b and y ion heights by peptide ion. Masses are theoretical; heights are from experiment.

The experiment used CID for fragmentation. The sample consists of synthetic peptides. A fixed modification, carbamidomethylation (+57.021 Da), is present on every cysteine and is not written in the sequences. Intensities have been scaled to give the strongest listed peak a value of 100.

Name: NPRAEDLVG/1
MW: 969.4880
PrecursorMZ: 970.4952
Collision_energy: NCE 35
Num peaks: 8
368.204 3 b3
439.241 1 b4
568.284 11 b5
683.311 100 b6
759.400 21 y7
796.395 9 b7
856.452 5 y8
895.463 16 b8

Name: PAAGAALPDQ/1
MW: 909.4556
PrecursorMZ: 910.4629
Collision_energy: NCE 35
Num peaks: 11
297.156 3 b4
359.156 11 y3
368.193 7 b5
439.230 27 b6
472.240 10 y4
543.277 4 y5
552.314 100 b7
649.367 4 b8
671.336 3 y7
742.373 4 y8
764.394 31 b9

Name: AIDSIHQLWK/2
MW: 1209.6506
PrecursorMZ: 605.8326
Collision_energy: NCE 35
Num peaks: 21
185.128 6 b2
300.155 8 b3
333.192 21 y2
356.200 5 y5++
387.187 13 b4
412.742 3 y6++
446.276 14 y3
456.259 21 y7++
500.271 4 b5
513.772 100 y8++
532.780 3 b9++
570.314 16 y9++
574.335 34 y4
637.330 20 b6
711.394 96 y5
765.389 18 b7
824.478 17 y6
878.473 36 b8
911.510 27 y7
1026.537 68 y8
1064.552 32 b9

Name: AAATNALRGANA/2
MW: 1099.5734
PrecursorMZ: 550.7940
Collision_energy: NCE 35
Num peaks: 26
204.098 17 y2
214.119 1 b3
275.135 2 y3
301.174 2 y6++
315.166 8 b4
332.156 17 y4
385.219 2 b8++
393.714 1 y8++
413.730 7 b9++
429.209 8 b5
444.238 7 y9++
449.249 22 b10++
479.757 29 y10++
488.258 28 y5
500.246 14 b6
506.270 100 b11++
515.275 34 y11++
601.342 21 y6
613.330 12 b7
672.379 15 y7
769.432 51 b8
786.422 16 y8
826.453 3 b9
887.469 2 y9
897.490 66 b10
958.506 2 y10

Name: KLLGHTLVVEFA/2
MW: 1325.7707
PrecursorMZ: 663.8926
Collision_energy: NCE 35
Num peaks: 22
237.123 22 y2
355.270 2 b3
366.166 8 y3
412.292 2 b4
431.779 8 b8++
465.234 9 y4
481.313 10 b9++
545.835 56 b10++
549.351 9 b5
564.303 5 y5
599.845 1 y11++
619.369 100 b11++
650.398 4 b6
763.482 14 b7
778.435 2 y7
862.551 46 b8
915.493 2 y8
961.619 56 b9
972.515 4 y9
1085.599 3 y10
1090.662 44 b10
1198.683 3 y11

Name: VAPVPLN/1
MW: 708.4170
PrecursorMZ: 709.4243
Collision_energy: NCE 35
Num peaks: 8
246.145 1 y2
343.198 71 y3
367.234 4 b4
442.266 1 y4
464.287 1 b5
539.319 100 y5
577.371 12 b6
610.356 6 y6

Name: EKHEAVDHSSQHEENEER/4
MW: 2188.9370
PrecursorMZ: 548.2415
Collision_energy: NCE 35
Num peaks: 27
175.119 2 y1
258.145 1 b2
304.162 13 y2
403.170 2 y6++
461.196 20 y11+++
462.545 2 b12+++
471.699 4 y7++
473.723 1 b8++
499.538 20 y12+++
524.246 2 b4
532.561 4 y13+++
535.729 16 y8++
556.240 5 y14+++
579.245 4 y9++
599.254 4 y15+++
622.761 10 y10++
629.602 10 b16+++
644.940 100 y16+++
672.616 4 b17+++
676.290 12 y5
691.290 8 y11++
693.313 4 b12++
694.352 2 b6
748.803 4 y12++
805.332 6 y6
809.379 1 b7
833.856 2 y14++